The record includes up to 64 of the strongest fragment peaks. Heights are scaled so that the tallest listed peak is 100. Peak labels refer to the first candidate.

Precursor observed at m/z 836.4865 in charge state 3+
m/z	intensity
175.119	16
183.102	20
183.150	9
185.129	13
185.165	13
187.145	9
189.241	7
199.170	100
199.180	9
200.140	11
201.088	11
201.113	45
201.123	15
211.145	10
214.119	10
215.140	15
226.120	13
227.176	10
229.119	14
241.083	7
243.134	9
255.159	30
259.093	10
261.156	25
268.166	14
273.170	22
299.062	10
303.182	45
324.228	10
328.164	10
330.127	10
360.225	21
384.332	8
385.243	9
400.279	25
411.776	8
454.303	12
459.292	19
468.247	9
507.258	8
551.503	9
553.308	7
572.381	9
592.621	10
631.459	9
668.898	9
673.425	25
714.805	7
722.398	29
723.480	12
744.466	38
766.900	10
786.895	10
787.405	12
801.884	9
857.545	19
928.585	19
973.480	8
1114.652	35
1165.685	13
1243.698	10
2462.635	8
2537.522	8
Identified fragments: 261.156 y2, 324.228 internal PLL, 360.225 y3, 385.243 internal ATLV, 411.776 b8^2, 459.292 y4, 572.381 y5, 673.425 y6, 723.480 b7, 744.466 y7, 857.545 y8, 928.585 y9, 1114.652 y11, 1165.685 b11, 1243.698 y12
Candidate peptides:
1) SGK(me)PLLIVAE(me)EVEGEALATLVVNK - low
2) SGK(me)PLLIVAEE(me)VEGEALATLVVNK - low
Precursor neutral mass: 2506.438 Da

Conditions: Peptides were generated by digestion with trypsin. Fragmentation by HCD; spectra measured on Q Exactive HF.